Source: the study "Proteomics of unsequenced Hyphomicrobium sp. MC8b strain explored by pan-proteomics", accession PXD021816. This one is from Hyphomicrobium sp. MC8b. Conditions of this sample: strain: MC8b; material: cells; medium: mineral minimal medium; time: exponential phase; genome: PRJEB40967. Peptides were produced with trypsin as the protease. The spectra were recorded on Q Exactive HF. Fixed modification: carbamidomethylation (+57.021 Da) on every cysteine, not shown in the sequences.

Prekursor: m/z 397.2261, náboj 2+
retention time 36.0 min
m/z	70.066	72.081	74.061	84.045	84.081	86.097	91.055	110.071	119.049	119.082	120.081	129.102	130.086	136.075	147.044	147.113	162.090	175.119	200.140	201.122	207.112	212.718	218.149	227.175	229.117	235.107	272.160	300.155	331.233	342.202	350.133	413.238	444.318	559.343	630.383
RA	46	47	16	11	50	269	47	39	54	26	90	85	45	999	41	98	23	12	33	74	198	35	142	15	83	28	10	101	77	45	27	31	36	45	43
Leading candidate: YADILAK
Posterior probability: 0.99
Mods: none; Share of listed intensity explained: 83%; Neutral mass: 792.438 Da; Residues the ladder does not order: none
Interpreted peaks: 147.113: y(1); 218.149: y(2); 331.233: y(3); 444.318: y(4); 559.343: y(5); 630.383: y(6); 235.107: b(2); 350.133: b(3); 129.102: y(1)-H2O; 130.086: y(1)-NH3; 200.140: y(2)-H2O; 201.122: y(2)-NH3; 207.112: a(2); 227.175: int(IL); 229.117: int(DI); 300.155: int(ADI); 342.202: int(DIL); 413.238: int(ADIL); 84.081: imm K-NH3; 86.097: imm L/I; 136.075: imm Y